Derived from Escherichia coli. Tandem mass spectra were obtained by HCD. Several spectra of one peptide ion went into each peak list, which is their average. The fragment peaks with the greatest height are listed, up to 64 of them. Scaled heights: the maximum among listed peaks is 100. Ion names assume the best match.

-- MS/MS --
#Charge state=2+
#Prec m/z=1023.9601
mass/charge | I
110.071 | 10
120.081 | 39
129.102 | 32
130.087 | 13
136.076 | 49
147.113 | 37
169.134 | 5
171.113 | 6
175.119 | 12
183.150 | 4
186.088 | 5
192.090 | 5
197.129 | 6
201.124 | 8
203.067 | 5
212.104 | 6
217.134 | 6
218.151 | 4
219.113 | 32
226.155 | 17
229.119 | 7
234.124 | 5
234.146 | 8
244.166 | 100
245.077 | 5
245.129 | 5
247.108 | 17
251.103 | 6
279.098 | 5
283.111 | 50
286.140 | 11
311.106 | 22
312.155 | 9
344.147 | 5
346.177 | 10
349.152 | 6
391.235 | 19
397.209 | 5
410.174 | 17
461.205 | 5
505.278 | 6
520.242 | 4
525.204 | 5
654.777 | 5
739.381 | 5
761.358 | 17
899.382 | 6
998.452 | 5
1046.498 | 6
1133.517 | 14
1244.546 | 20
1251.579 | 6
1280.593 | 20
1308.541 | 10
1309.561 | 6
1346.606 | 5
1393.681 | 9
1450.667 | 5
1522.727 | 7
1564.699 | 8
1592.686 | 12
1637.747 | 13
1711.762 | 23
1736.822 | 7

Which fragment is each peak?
[(244.166, "y_2"), (283.111, "a_2"), (136.076, "Imm-Y"), (120.081, "Imm-F"), (147.113, "y_1"), (129.102, "y_1-H2O"), (311.106, "b_2"), (1280.593, "y_11"), (1244.546, "b_11-CH4SO"), (391.235, "y_3"), (226.155, "y_2-H2O"), (410.174, "b_3"), (247.108, "b_2-CH4SO"), (1133.517, "y_10"), (130.087, "y_1-NH3"), (1637.747, "y_14"), (1592.686, "b_14-CH4SO"), (1308.541, "b_11"), (346.177, "b_3-CH4SO"), (1393.681, "y_12"), (1522.727, "y_13"), (1736.822, "y_15"), (171.113, "internal GL"), (251.103, "internal LD[+21.9819]"), (349.152, "internal YAN"), (505.278, "y_4"), (1046.498, "y_9"), (1309.561, "b_11 M+1"), (217.134, "internal FP-CO"), (344.147, "internal VDE"), (245.077, "internal DE"), (525.204, "b_4"), (461.205, "b_4-CH4SO"), (186.088, "internal AN"), (245.129, "internal FP"), (739.381, "y_6")]

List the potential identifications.
1. M[+15.9949]YVDEIFSGLDYANFPK + a sodium ion in place of a proton (+21.982 Da) (site open), 99%